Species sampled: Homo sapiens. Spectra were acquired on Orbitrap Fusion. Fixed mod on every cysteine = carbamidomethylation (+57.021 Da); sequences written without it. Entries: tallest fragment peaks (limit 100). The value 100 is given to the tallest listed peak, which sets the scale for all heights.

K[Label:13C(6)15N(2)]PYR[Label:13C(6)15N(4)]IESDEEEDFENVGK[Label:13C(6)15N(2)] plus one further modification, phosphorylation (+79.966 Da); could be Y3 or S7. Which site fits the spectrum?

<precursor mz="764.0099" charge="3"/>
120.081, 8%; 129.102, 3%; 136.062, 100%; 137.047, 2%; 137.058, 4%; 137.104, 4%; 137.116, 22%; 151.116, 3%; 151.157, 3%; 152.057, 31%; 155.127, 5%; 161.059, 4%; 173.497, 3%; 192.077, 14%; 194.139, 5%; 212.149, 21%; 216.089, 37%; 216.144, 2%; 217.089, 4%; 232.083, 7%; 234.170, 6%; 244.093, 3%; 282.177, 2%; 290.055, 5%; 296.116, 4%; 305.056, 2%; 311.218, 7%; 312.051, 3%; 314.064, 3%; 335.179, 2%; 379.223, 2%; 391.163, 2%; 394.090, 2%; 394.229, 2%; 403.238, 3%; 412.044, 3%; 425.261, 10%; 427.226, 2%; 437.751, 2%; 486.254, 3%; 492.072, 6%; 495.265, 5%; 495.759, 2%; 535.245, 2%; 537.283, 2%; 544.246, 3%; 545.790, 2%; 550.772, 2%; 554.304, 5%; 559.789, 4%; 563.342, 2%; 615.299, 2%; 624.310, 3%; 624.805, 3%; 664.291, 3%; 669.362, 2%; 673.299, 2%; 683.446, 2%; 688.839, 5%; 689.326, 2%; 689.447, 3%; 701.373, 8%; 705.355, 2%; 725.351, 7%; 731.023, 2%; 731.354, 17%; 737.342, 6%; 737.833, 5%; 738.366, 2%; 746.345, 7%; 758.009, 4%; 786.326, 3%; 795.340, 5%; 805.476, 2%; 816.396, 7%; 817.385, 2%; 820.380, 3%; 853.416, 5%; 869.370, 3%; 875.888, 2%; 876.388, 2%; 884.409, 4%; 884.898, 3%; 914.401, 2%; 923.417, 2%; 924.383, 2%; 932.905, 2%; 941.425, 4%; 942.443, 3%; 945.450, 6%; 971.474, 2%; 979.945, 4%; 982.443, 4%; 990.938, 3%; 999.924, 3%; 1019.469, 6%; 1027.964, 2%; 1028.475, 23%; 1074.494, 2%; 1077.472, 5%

The ions b6++ at 403.238, b4 at 563.342 and b6 at 805.476 fit S7 and not Y3. The modification lies on S7, hence K[Label:13C(6)15N(2)]PYR[Label:13C(6)15N(4)]IES[Phospho]DEEEDFENVGK[Label:13C(6)15N(2)].

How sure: 99%
Fragment ions: Imm-F at 120.081; y1-H2O at 137.116; y1 at 155.127; y2-H2O at 194.139; y2 at 212.149; b2 at 234.170; b4++ at 282.177; y3 at 311.218; b3-H2O at 379.223; int. FEN at 391.163; b6-H2O++ at 394.229; b6++ at 403.238; y4 at 425.261; b7-H3PO4++ at 437.751; b8-H3PO4++ at 495.265; b8-H3PO4++ isotope at 495.759; b8-H2O++ at 535.245; y5-NH3 at 537.283; b8++ at 544.246; y5 at 554.304; b9-H3PO4++ at 559.789; b4 at 563.342; b10-H3PO4++ at 624.310; b10-H3PO4++ isotope at 624.805; b10-H2O++ at 664.291; int. PYR[Label:13C(6)15N(4)]IE at 669.362; b10++ at 673.299; b11-H3PO4++ at 688.839; y6 at 701.373; p-H3PO4+++ at 731.354; b11++ at 737.833; b12-H3PO4++ at 746.345; p-H2O+++ at 758.009; b12-H2O++ at 786.326; b12++ at 795.340; b6 at 805.476; y7 at 816.396; y7 isotope at 817.385; b14-H3PO4++ at 884.409; b14-H3PO4++ isotope at 884.898; b14-H2O++ at 924.383; b15-H3PO4++ at 941.425; y8 at 945.450; y16-H3PO4++ at 979.945; b16-H3PO4++ at 990.938; b17-H3PO4++ at 1019.469; y17-H3PO4++ at 1028.475; y9 at 1074.494; y17++ at 1077.472